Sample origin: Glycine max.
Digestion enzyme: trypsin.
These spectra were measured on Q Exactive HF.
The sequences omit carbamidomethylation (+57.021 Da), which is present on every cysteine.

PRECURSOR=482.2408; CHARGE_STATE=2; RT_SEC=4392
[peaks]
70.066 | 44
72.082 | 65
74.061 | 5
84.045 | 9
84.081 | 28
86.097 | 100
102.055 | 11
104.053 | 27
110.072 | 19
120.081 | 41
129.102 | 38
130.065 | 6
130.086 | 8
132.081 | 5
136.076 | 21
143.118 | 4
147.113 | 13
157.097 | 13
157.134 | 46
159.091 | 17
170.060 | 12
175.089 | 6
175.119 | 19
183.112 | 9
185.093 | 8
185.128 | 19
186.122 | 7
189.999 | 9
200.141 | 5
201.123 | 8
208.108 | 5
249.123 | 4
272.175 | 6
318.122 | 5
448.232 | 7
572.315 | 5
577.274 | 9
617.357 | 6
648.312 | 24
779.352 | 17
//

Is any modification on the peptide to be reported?
No, none.

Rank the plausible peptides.
ALMAELCR
Confidence in the match: very high

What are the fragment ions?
{"86.097": "imm. L/I", "157.134": "a2", "104.053": "imm. M", "648.312": "y5", "175.119": "y1", "185.128": "b2", "779.352": "y6", "102.055": "imm. E", "577.274": "y4", "84.045": "imm. E-H2O", "448.232": "y3", "318.122": "y2-NH3"}

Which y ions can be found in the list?
y1, y3, y4, y5 and y6.